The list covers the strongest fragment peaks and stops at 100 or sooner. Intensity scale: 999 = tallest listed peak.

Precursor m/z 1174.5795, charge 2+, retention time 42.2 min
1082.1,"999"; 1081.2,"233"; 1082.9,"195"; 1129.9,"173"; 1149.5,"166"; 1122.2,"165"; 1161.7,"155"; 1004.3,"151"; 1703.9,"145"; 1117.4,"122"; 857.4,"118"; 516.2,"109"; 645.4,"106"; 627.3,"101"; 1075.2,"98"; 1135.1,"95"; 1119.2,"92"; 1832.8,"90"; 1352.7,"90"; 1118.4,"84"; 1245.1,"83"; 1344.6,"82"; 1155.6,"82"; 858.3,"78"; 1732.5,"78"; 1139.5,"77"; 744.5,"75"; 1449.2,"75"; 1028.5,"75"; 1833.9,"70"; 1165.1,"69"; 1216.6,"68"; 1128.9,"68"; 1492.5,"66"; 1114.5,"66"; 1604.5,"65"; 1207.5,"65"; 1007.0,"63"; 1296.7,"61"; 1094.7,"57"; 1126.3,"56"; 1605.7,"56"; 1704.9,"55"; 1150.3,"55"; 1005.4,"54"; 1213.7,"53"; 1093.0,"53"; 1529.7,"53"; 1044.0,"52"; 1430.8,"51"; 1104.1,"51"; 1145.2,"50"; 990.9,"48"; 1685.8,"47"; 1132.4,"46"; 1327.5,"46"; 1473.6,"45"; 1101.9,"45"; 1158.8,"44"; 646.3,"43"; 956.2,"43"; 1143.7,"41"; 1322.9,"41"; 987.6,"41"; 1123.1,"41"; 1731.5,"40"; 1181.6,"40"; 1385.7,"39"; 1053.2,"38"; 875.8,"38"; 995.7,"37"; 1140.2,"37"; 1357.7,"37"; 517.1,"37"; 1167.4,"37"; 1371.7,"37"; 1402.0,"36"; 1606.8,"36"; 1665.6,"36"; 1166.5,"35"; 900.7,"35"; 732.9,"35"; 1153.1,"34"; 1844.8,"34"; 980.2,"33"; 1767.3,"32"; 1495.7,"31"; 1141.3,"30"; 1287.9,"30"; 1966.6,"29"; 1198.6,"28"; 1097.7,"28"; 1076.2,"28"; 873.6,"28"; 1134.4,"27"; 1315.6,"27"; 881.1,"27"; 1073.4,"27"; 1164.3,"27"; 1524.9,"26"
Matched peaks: y4 (516.2) | y4 13C (517.1) | y5-H2O (627.3) | y5 (645.4) | y5 13C (646.3) | y6 (744.5) | y7 (857.4) | y7 13C (858.3) | y8 (1004.3) | b11-H2O (1114.5) | y9 (1117.4) | y9 13C (1118.4) | y20-H2O(2+) (1122.2) | b11 (1132.4) | y10-H2O (1198.6) | b12-H2O (1213.7) | y10 (1216.6) | y11 (1315.6) | b13 (1344.6) | y12 (1430.8) | b14-H2O (1473.6) | y13 (1529.7) | b16-H2O (1685.8) | b16 (1703.9) | b16 13C (1704.9) | b17 (1832.8) | b17 13C (1833.9) | y16 (1844.8)
First choice: SAEDTISDVDVVLFLVEPEDR
Conf.: very high, 99%
Modifications: none
Molecular formula: C102H162N24O39
Theoretical neutral mass: 2347.1431 Da
Precursor error: +0.6 ppm
Intensity explained: 30%
Bonds covered: 11 of 20
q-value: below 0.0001
Measured neutral mass: 2347.144 Da

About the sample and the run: In terms of species, the sample is from Eubacterium limosum. Sample details: strain: ATCC 8486; genome: CP019962.1; material: cells; treatment: gamma-butyrobetaine as growth substrate; dose: 50 mM; medium: defined anaerobic low salt medium. Enzyme: trypsin. The mass spectrometer was Orbitrap Fusion. Fragment m/z values are accurate only to about 0.5.